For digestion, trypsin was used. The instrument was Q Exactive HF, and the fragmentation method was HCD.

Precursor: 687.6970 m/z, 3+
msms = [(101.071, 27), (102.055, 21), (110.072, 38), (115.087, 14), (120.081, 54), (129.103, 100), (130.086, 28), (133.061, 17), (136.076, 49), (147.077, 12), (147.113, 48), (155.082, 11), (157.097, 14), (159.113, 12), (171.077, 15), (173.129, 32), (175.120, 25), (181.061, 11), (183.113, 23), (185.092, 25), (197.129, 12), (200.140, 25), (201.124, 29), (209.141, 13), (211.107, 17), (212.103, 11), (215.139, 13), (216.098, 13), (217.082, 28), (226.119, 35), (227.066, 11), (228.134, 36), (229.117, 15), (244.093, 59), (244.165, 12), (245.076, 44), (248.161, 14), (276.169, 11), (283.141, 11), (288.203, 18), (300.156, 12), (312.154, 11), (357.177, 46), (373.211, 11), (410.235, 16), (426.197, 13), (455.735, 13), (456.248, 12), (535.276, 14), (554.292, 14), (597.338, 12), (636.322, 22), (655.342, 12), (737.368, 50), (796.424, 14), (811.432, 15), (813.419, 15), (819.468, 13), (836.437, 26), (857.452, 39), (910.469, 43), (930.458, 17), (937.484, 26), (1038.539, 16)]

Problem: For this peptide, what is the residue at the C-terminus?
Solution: It is lysine (K).

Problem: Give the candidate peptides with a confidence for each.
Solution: DQIKPDVNLTTVTTSEATK
Assignment confidence: 99%

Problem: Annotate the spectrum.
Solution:
101.071: imm Q
102.055: imm E
129.103: y1-H2O
130.086: y1-NH3
147.113: y1
216.098: a2
227.066: b2-NH3
244.093: b2
248.161: y2
312.154: PDV internal
357.177: b3
426.197: PDVN internal
455.735: b8++
535.276: y5
554.292: b10-NH3++
636.322: y6
737.368: y7
796.424: b7
836.437: y8
910.469: b8
937.484: y9
1038.539: y10

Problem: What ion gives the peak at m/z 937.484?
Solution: mz=937.484; ion=y9; description=the last 9 residues (TVTTSEATK), charge 1+

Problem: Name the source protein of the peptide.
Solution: phosphatidate phosphatase (Lpin, Q8SXP0), residues 250 to 268; it is shared, with other genes numbering 1.

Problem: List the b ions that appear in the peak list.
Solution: b2, b3, b7 and b8.

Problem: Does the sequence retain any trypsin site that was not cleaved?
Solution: Zero missed sites.